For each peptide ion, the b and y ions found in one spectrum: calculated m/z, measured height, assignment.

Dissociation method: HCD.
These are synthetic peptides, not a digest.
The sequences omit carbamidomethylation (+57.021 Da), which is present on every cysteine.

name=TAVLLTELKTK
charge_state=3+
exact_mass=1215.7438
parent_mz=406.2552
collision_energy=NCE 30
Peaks
> {147.113, 8} [y1]
> {173.092, 74} [b2]
> {245.173, 1} [y4^2]
> {248.160, 15} [y2]
> {272.160, 16} [b3]
> {360.219, 10} [y6^2]
> {376.255, 18} [y3]
> {385.245, 5} [b4]
> {416.761, 12} [y7^2]
> {473.303, 19} [y8^2]
> {489.340, 27} [y4]
> {522.837, 8} [y9^2]
> {558.355, 2} [y10^2]
> {618.382, 25} [y5]
> {719.430, 100} [y6]
> {832.514, 76} [y7]
> {945.598, 19} [y8]

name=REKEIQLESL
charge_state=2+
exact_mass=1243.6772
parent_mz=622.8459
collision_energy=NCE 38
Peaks
> {132.102, 56} [y1]
> {219.134, 78} [y2]
> {286.151, 20} [b2]
> {328.690, 14} [b5^2]
> {348.177, 3} [y3]
> {392.719, 16} [b6^2]
> {414.246, 22} [b3]
> {449.261, 10} [b7^2]
> {513.783, 3} [b8^2]
> {543.289, 73} [b4]
> {557.299, 3} [b9^2]
> {656.373, 49} [b5]
> {784.431, 100} [b6]
> {897.515, 26} [b7]
> {1026.558, 41} [b8]
> {1113.590, 4} [b9]

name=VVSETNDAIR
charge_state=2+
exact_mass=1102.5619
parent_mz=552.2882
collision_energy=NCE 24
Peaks
> {175.119, 3} [y1]
> {199.144, 58} [b2]
> {286.176, 6} [b3]
> {288.203, 1} [y2]
> {359.240, 3} [y3]
> {415.219, 2} [b4]
> {453.220, 11} [y8^2]
> {474.267, 2} [y4]
> {502.754, 8} [y9^2]
> {588.310, 6} [y5]
> {689.358, 15} [y6]
> {818.400, 8} [y7]
> {905.432, 100} [y8]
> {1004.501, 4} [y9]

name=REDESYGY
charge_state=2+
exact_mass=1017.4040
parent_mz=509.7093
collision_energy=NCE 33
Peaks
> {182.081, 100} [y1]
> {239.103, 68} [y2]
> {286.151, 2} [b2]
> {401.178, 24} [b3]
> {530.221, 23} [b4]
> {617.253, 73} [b5]
> {780.316, 47} [b6]
> {837.337, 63} [b7]

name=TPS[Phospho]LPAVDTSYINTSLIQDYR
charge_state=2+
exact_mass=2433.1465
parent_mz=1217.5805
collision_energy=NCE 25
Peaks
> {175.119, 16} [y1]
> {338.182, 35} [y2]
> {453.209, 11} [y3]
> {479.190, 26} [b4]
> {581.268, 38} [y4]
> {647.280, 17} [b6]
> {694.352, 26} [y5]
> {746.348, 31} [b7]
> {807.436, 11} [y6]
> {861.375, 30} [b8]
> {894.468, 22} [y7]
> {978.489, 100} [y17^2]
> {995.516, 21} [y8]
> {1035.031, 16} [y18^2]
> {1109.559, 59} [y9]
> {1118.530, 17} [y19^2]
> {1222.643, 25} [y10]
> {1325.602, 21} [b12]
> {1385.706, 16} [y11]
> {1472.738, 20} [y12]
> {1573.786, 23} [y13]
> {1688.813, 23} [y14]

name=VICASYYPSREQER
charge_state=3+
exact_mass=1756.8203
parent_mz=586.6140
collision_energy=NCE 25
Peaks
> {175.119, 2} [y1]
> {213.160, 11} [b2]
> {373.190, 4} [b3]
> {451.228, 2} [y7^2]
> {532.760, 3} [y8^2]
> {614.291, 5} [y9^2]
> {657.807, 19} [y10^2]
> {693.326, 28} [y11^2]
> {694.323, 8} [b6]
> {773.341, 100} [y12^2]
> {829.883, 6} [y13^2]

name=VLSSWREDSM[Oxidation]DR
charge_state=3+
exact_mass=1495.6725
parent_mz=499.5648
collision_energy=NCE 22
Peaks
> {213.160, 11} [b2]
> {555.735, 2} [y8^2]
> {599.251, 5} [y9^2]
> {642.767, 100} [y10^2]
> {699.309, 14} [y11^2]

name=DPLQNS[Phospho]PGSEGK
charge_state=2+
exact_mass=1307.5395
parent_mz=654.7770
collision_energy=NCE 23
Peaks
> {147.113, 11} [y1]
> {204.134, 40} [y2]
> {213.087, 27} [b2]
> {326.171, 49} [b3]
> {333.177, 22} [y3]
> {420.209, 14} [y4]
> {454.230, 54} [b4]
> {492.195, 8} [y9^2]
> {548.737, 59} [y10^2]
> {568.273, 24} [b5]
> {574.283, 95} [y6]
> {597.264, 87} [y11^2]
> {741.281, 35} [y7]
> {855.324, 100} [y8]
> {889.345, 10} [b8]
> {976.377, 9} [b9]
> {983.383, 14} [y9]
> {1096.467, 21} [y10]
> {1105.420, 17} [b10]

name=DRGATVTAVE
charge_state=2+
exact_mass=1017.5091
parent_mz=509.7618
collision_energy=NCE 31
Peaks
> {148.060, 35} [y1]
> {247.129, 28} [y2]
> {318.166, 2} [y3]
> {351.182, 6} [b7^2]
> {386.701, 5} [b8^2]
> {501.242, 4} [b5]
> {600.310, 9} [b6]
> {701.358, 18} [b7]
> {772.395, 100} [b8]
> {871.463, 24} [b9]

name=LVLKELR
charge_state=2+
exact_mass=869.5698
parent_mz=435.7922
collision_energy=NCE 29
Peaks
> {175.119, 6} [y1]
> {213.160, 31} [b2]
> {273.174, 6} [y4^2]
> {288.203, 17} [y2]
> {326.244, 1} [b3]
> {329.716, 28} [y5^2]
> {379.250, 20} [y6^2]
> {417.246, 19} [y3]
> {545.341, 39} [y4]
> {583.381, 2} [b5]
> {658.425, 100} [y5]
> {757.493, 12} [y6]

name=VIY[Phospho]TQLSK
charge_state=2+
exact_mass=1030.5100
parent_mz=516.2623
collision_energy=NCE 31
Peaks
> {147.113, 6} [y1]
> {213.160, 16} [b2]
> {234.145, 12} [y2]
> {347.229, 9} [y3]
> {456.189, 6} [b3]
> {466.728, 36} [y7^2]
> {475.287, 5} [y4]
> {557.237, 2} [b4]
> {576.335, 17} [y5]
> {685.296, 3} [b5]
> {819.365, 100} [y6]
> {932.449, 26} [y7]

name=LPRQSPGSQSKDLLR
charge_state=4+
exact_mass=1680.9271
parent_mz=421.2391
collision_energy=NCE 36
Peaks
> {175.119, 56} [y1]
> {211.144, 5} [b2]
> {288.203, 15} [y2]
> {291.672, 3} [b5^2]
> {322.708, 6} [y5^2]
> {366.224, 6} [y6^2]
> {367.245, 8} [b3]
> {401.287, 65} [y3]
> {473.769, 6} [y8^2]
> {495.304, 6} [b4]
> {502.280, 13} [y9^2]
> {516.314, 100} [y4]
> {523.622, 14} [y14^3]
> {550.807, 15} [y10^2]
> {582.336, 12} [b5]
> {641.331, 5} [b12^2]
> {644.409, 33} [y5]
> {731.441, 81} [y6]
> {859.500, 8} [y7]
> {946.532, 5} [y8]
> {1003.553, 16} [y9]

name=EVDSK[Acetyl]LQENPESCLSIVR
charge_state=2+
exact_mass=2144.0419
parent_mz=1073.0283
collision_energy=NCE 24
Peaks
> {175.119, 9} [y1]
> {274.187, 23} [y2]
> {474.303, 24} [y4]
> {601.283, 8} [b5]
> {714.367, 8} [b6]
> {834.450, 9} [y7]
> {842.425, 7} [b7]
> {971.468, 11} [b8]
> {1060.546, 100} [y9]
> {1085.511, 23} [b9]
> {1174.589, 44} [y10]
> {1303.631, 44} [y11]
> {1431.690, 49} [y12]
> {1544.774, 30} [y13]

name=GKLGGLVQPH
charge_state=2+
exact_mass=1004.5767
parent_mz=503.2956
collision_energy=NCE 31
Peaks
> {156.077, 85} [y1]
> {186.124, 72} [b2]
> {207.129, 2} [b5^2]
> {253.130, 100} [y2]
> {299.208, 29} [b3]
> {356.229, 7} [b4]
> {381.188, 10} [y3]
> {410.737, 2} [y8^2]
> {413.251, 2} [b5]
> {474.785, 8} [y9^2]
> {480.257, 10} [y4]
> {526.335, 6} [b6]
> {625.403, 7} [b7]
> {650.362, 10} [y6]
> {707.383, 51} [y7]
> {753.462, 9} [b8]
> {820.468, 45} [y8]
> {850.515, 2} [b9]